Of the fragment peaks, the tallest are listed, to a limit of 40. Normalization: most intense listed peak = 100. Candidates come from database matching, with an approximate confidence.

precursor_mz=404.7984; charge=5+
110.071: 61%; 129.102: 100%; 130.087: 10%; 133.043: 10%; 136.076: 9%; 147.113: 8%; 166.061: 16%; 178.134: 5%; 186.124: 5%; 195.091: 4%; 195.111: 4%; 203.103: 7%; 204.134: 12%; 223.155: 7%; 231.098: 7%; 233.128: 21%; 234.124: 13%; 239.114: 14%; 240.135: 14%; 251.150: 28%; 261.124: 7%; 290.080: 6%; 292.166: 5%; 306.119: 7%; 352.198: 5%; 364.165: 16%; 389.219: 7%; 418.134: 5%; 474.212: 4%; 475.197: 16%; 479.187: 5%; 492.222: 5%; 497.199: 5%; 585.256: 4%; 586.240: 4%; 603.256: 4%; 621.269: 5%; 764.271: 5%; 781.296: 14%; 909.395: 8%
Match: IIHTEEKPYKC[Carbamidomethyl]EQC[Carbamidomethyl]GK
Confidence in the match: strong, 95%
Close rivals: nothing close
Modifications: carbamidomethylation on C11 and carbamidomethylation on C14
Elemental formula: C86H138N24O28S2
Monoisotopic mass: 2018.9554 Da
Matched intensity: 64%
Peak assignments:
110.071: 61% (imm(H)); 129.102: 100% (y1-H2O); 130.087: 10% (y1-NH3); 133.043: 10% (imm(C(cam))); 136.076: 9% (imm(Y)); 147.113: 8% (y1); 166.061: 16% (unknown); 178.134: 5% (unknown); 186.124: 5% (y2-H2O); 195.091: 4% (unknown); 195.111: 4% (unknown); 203.103: 7% (unknown); 204.134: 12% (y2); 223.155: 7% (unknown); 231.098: 7% (unknown); 233.128: 21% (unknown); 234.124: 13% (unknown); 239.114: 14% (unknown); 240.135: 14% (unknown); 251.150: 28% (unknown); 261.124: 7% (unknown); 290.080: 6% (unknown); 292.166: 5% (unknown); 306.119: 7% (unknown); 352.198: 5% (int IHT); 364.165: 16% (y3); 389.219: 7% (int KPY); 418.134: 5% (unknown); 474.212: 4% (y4-H2O); 475.197: 16% (y4-NH3); 479.187: 5% (unknown); 492.222: 5% (y4); 497.199: 5% (int HTEE); 585.256: 4% (y9²⁺); 586.240: 4% (unknown); 603.256: 4% (y5-H2O); 621.269: 5% (y5); 764.271: 5% (y6-NH3); 781.296: 14% (y6); 909.395: 8% (y7)

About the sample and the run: Conditions of this sample: run type: standard. MS2 fragmentation method: HCD. Origin: chemical peptide synthesis.